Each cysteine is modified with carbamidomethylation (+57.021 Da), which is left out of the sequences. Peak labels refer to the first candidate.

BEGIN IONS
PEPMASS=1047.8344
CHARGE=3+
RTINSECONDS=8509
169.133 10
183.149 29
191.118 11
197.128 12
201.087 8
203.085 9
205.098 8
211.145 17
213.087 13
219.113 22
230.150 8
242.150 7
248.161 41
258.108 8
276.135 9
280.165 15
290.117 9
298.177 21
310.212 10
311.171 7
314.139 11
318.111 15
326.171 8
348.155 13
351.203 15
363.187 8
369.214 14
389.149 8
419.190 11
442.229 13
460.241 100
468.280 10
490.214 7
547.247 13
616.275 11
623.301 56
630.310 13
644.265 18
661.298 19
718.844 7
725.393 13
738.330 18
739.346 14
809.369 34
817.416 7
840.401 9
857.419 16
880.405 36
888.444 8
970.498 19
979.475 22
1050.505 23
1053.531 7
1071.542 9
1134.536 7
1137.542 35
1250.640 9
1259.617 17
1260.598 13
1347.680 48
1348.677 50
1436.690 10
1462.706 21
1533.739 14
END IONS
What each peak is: internal-PV-CO (169.13), internal-PL-CO (183.15), a_2 (191.12), internal-PV (197.13), internal-AE (201.09), internal-AM (203.09), internal-GF (205.10), internal-PL (211.15), internal-DP (213.09), b_2 (219.11), y_2-H2O (230.15), internal-AVA (242.15), y_2 (248.16), internal-EAG (258.11), internal-GFA (276.14), internal-PLS-H2O (280.17), internal-TMG (290.12), internal-PLS (298.18), internal-PVI (310.21), internal-NPV (311.17), internal-MAD (318.11), internal-DPL (326.17), b_3 (348.16), y_3 (363.19), internal-PLSA (369.21), internal-AMAD (389.15), b_4 (419.19), y_4-H2O (442.23), y_4 (460.24), internal-PLSAV (468.28), b_6 (547.25), y_5 (623.30), b_7-NH3 (644.27), b_7 (661.30), y_6 (738.33), y_7 (809.37), b_9 (857.42), y_8 (880.41), b_10 (970.50), y_9 (979.48), y_10 (1050.51), b_11-H2O (1053.53), b_11 (1071.54), y_22-NH3^2 (1134.54), y_11 (1137.54), y_12 (1250.64), b_13 (1259.62), y_13 (1347.68), y_13 13C (1348.68), y_14 (1462.71), y_15 (1533.74)
Candidates, best first: {"FAEAGANPVITMGFAMADPLSAVAADYPDTK": "99%"}
Modifications: none | Molecular formula: C140H213N33O45S2 | Calculated monoisotopic mass: 3140.4835 Da | Explained intensity: 88% | Bond coverage: 23 of 30 | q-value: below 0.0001 | Organism: Ruegeria pomeroyi | Observed mass: 3140.481 Da | Residues the ladder does not order: F1-A2, G5-A6, P8-V9, M12-G13, F14-M16, T30-K31

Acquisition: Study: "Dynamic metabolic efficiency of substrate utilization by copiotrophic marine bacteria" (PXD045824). The study covers Alteromonas macleodii and Ruegeria pomeroyi DSS-3. The sample: strain: DSS-3; material: cells; medium: acetate. enzyme=trypsin. Tandem mass spectra were obtained on Orbitrap Fusion.